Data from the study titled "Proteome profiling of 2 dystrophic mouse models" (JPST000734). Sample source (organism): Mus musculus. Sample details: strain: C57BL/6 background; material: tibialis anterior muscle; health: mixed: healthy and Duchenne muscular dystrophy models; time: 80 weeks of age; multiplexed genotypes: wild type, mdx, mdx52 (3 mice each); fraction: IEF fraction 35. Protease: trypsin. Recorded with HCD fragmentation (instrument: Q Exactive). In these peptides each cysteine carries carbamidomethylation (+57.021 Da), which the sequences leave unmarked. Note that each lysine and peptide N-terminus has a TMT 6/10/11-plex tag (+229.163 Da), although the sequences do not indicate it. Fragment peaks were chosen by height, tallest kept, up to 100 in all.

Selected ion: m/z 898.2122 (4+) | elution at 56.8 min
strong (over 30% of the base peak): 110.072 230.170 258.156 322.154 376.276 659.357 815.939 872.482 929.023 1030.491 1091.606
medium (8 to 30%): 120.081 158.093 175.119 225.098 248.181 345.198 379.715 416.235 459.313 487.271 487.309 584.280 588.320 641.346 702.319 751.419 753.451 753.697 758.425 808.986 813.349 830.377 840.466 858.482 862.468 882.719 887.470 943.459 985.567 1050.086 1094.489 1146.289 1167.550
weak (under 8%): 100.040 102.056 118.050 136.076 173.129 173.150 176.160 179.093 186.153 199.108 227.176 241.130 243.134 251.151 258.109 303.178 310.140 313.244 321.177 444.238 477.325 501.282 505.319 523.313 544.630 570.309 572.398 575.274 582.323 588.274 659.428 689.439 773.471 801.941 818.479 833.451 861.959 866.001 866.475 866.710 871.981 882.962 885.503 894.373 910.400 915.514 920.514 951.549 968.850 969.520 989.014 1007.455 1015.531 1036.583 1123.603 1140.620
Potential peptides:
1) DAATAVEQEKEILLEM[Oxidation]IHSIQNSQDM[Oxidation]R | 99%
Calculated mass: 3588.8169 Da
From protein: BAG family molecular chaperone regulator 2 (Bag2, Q91YN9)
Taxon: Mus musculus
Measured neutral mass: 3588.820 Da
Stretches of unproven order: E9-K10, I17-H18, Q21-D25
Peak identities:
- 175.12: y1
- 322.15: y2
- 894.37: y7
- 1007.46: y8
- 1094.49: y9
- 345.20: b1
- 416.24: b2
- 487.27: b3
- 588.32: b4
- 659.36: b5
- 758.43: b6
- 887.47: b7
- 1015.53: b8
- 751.42: b10++
- 815.94: b11++
- 872.48: b12++
- 929.02: b13++
- 985.57: b14++
- 1050.09: b15++
- 1123.60: b16++
- 158.09: y1-NH3
- 258.16: y2-CH4SO
- 588.27: y5-CH4SO
- 702.32: y6-CH4SO
- 830.38: y7-CH4SO
- 943.46: y8-CH4SO
- 1030.49: y9-CH4SO
- 1167.55: y10-CH4SO
- 570.31: b4-H2O
- 641.35: b5-H2O
- 920.51: b13-NH3++
- 102.06: imm E
- 110.07: imm H
- 230.17: whole tag